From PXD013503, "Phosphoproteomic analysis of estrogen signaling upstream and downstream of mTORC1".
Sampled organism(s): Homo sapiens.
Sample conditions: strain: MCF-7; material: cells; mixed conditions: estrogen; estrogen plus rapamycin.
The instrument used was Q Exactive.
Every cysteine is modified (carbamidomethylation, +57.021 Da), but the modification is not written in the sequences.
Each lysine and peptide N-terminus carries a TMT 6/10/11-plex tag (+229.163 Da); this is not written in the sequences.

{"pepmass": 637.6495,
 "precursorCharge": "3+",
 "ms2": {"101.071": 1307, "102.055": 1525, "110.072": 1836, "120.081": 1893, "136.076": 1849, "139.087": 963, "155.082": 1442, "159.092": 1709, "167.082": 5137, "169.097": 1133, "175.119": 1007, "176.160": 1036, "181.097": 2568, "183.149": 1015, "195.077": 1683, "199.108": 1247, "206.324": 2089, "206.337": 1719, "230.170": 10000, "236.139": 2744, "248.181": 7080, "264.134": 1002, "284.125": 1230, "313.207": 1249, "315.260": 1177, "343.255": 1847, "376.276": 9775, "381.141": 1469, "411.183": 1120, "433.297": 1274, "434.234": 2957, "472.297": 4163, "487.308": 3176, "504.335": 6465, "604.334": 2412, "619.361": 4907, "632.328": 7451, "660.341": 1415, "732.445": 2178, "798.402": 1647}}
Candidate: IECPS[+79.9663]PGELDQK
Estimated probability: 0.99
Other candidates: none in contention
Mods: phosphorylation on S5
Elemental formula: C73[13C]8H134N17[15N]2O29PS
Error: +0.2 ppm
Intensity explained: 56%
Protein: Treslin (TICRR, Q7Z2Z1)
Protein positions: 1330-1341
Observed mass: 1909.927 Da
Peak identities: whole tag = 230.17; y1 = 376.28; b3 = 632.33; y2 = 504.34; y3 = 619.36; b2 = 472.30; y2-NH3 = 487.31; a3 = 604.33; y4 = 732.45; b1 = 343.26; b5-H3PO4 = 798.40; immonium E = 102.06; internal PG = 155.08; immonium Q = 101.07; internal PGE = 284.13; a1 = 315.26